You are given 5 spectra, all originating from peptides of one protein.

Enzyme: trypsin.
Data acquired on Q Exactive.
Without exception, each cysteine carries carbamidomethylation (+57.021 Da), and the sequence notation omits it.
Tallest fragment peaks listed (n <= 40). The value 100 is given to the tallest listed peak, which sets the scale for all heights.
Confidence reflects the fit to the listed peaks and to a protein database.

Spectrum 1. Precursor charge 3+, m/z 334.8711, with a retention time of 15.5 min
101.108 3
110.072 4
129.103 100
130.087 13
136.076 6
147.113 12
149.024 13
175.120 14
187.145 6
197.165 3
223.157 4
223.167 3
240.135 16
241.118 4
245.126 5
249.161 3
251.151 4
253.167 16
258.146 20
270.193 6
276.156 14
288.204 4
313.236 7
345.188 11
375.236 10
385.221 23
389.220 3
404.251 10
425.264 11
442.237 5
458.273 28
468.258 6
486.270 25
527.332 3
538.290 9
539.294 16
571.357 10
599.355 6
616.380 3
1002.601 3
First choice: IRDTLKEK [99%]
Interpreted peaks:
147.113 → y_1 +K
276.156 → y_2 +E
404.251 → y_3 +K
270.193 → b_2 +IR
385.221 → b_3 +D
486.270 → b_4 +T
599.355 → b_5 +L
129.103 → y_1-18
130.087 → y_1-17
258.146 → y_2-18
253.167 → b_2-17
468.258 → b_4-18
458.273 → a_4
571.357 → a_5
1002.601 → parent
101.108 → immonium K

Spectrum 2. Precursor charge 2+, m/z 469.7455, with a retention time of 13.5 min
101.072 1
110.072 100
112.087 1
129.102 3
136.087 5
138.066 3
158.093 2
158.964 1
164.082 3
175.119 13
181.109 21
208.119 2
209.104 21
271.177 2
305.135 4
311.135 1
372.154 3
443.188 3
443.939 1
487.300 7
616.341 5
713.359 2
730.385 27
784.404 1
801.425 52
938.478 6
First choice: HANEQAIR [99%]
Interpreted peaks:
175.119 → y_1 +R
487.300 → y_4 +QAI
616.341 → y_5 +E
730.385 → y_6 +N
801.425 → y_7 +A
209.104 → b_2 +HA
158.093 → y_1-17
271.177 → y_2-17
713.359 → y_6-17
784.404 → y_7-17
305.135 → b_3-18
181.109 → a_2
938.478 → parent
372.154 → internal-NEQ
443.188 → internal-ANEQ
101.072 → immonium Q
110.072 → immonium H
112.087 → immonium R-17

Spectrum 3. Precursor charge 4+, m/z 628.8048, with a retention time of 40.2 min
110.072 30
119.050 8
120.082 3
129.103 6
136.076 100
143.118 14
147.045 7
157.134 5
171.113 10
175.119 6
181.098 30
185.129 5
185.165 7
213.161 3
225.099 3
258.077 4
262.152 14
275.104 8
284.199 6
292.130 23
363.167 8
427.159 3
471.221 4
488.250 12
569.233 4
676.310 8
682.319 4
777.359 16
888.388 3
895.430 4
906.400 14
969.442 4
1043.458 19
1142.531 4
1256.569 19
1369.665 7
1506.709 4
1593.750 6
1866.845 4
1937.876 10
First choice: YQAVIAADSSHINVHETGMPESR [99%]
Interpreted peaks:
175.119 → y_1 +R
262.152 → y_2 +S
488.250 → y_4 +PE
676.310 → y_6 +GM
777.359 → y_7 +T
906.400 → y_8 +E
1043.458 → y_9 +H
1142.531 → y_10 +V
1256.569 → y_11 +N
1369.665 → y_12 +I
1506.709 → y_13 +H
1593.750 → y_14 +S
1866.845 → y_17 +ADS
1937.876 → y_18 +A
969.442 → y_18^2+
292.130 → b_2 +YQ
363.167 → b_3 +A
471.221 → y_4-17
888.388 → y_8-18
275.104 → b_2-17
143.118 → internal-AV-28
157.134 → internal-IA-28
171.113 → internal-AV
185.129 → internal-IA
185.165 → internal-VI-28
213.161 → internal-VI
225.099 → internal-SH
284.199 → internal-AVI
427.159 → internal-DSSH
110.072 → immonium H
136.076 → immonium Y

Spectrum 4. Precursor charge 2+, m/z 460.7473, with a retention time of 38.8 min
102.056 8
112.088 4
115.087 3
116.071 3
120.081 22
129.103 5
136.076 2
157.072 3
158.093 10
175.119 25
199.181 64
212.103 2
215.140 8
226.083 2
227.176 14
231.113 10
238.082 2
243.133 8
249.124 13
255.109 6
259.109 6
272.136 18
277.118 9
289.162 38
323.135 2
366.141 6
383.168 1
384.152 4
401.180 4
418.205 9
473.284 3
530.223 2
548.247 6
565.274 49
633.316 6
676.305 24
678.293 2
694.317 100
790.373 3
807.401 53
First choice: ILEFENR [99%]
Interpreted peaks:
175.119 → y_1 +R
289.162 → y_2 +N
418.205 → y_3 +E
565.274 → y_4 +F
694.317 → y_5 +E
807.401 → y_6 +L
227.176 → b_2 +IL
158.093 → y_1-17
272.136 → y_2-17
401.180 → y_3-17
548.247 → y_4-17
676.305 → y_5-18
790.373 → y_6-17
199.181 → a_2
215.140 → internal-LE-28
243.133 → internal-LE
249.124 → internal-EF-28
259.109 → internal-EF-18
277.118 → internal-EF
102.056 → immonium E
112.088 → immonium R-17
120.081 → immonium F

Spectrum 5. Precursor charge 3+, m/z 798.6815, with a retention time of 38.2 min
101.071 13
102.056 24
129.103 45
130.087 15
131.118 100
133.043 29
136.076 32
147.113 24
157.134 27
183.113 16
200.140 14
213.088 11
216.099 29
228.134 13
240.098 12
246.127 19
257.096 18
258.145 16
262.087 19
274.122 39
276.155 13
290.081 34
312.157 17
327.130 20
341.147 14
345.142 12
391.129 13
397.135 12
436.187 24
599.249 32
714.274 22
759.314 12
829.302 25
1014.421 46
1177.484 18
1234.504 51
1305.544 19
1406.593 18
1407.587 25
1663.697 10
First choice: LCETNLEQTAGYGKDDYCEK [99%]
Interpreted peaks:
147.113 → y_1 +K
276.155 → y_2 +E
436.187 → y_3 +C
599.249 → y_4 +Y
714.274 → y_5 +D
829.302 → y_6 +D
1014.421 → y_8 +GK
1177.484 → y_9 +Y
1234.504 → y_10 +G
1305.544 → y_11 +A
1406.593 → y_12 +T
1663.697 → y_14 +EQ
274.122 → b_2 +LC
129.103 → y_1-18
130.087 → y_1-17
258.145 → y_2-18
759.314 → y_13-17^2+
246.127 → a_2
200.140 → internal-NL-28
216.099 → internal-TN
228.134 → internal-NL
262.087 → internal-CE-28
290.081 → internal-CE
327.130 → internal-ETN-18
345.142 → internal-ETN
391.129 → internal-CET
101.071 → immonium Q
102.056 → immonium E
133.043 → immonium C(cam)
136.076 → immonium Y
1407.587 → y_12 M+1

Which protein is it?
Aminotransferase class V-fold PLP-dependent enzyme (FUT82_07715, A0A0B7GV82, Treponema phagedenis).

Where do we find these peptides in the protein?
LCETNLEQTAGYGKDDYCEK (20-39), YQAVIAADSSHINVHETGMPESR (76-98), ILEFENR (102-108), HANEQAIR (262-269), IRDTLKEK (270-277).

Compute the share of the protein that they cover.
Coverage = 66/345 residues = 19%.